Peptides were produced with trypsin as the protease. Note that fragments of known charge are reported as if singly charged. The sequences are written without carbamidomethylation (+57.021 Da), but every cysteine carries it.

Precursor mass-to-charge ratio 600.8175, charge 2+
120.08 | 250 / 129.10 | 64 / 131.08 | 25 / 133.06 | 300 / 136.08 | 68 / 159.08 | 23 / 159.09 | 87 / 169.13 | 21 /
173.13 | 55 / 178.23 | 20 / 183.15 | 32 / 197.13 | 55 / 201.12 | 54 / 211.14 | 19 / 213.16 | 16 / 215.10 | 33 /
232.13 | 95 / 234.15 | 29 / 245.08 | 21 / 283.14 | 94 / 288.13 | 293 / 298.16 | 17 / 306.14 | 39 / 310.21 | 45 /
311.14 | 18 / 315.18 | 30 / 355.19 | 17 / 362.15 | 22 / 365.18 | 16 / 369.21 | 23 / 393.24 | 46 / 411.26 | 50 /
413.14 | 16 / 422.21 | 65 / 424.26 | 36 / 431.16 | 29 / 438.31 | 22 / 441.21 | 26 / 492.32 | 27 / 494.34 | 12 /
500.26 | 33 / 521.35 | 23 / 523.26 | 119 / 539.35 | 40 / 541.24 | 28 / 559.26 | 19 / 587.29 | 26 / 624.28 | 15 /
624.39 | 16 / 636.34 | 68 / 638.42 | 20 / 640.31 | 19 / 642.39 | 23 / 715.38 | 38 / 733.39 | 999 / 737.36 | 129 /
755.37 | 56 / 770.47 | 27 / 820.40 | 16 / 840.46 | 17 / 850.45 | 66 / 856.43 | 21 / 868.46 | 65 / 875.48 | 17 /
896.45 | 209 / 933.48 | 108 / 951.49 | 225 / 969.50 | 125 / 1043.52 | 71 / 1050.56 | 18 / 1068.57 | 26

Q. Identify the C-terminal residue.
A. Asparagine, i.e. N.

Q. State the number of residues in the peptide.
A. Length: 10 residues.

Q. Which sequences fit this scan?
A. EDWKPVLTVN (near certain, 99%)

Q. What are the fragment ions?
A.
mz,ion
133.06,y1
159.09,imm(W)
215.10,y2-NH3
232.13,y2
245.08,b2
310.21,int. PVL
411.26,int. PVLT
413.14,b3-H2O
431.16,b3
438.31,int. KPVL
541.24,b4-H2O
559.26,b4
642.39,y6
737.36,b6-H2O
755.37,b6
770.47,y7
850.45,b7-H2O
868.46,b7
951.49,b8-H2O
969.50,b8
1050.56,b9-H2O
1068.57,b9

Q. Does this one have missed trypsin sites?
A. Missed cleavages: none.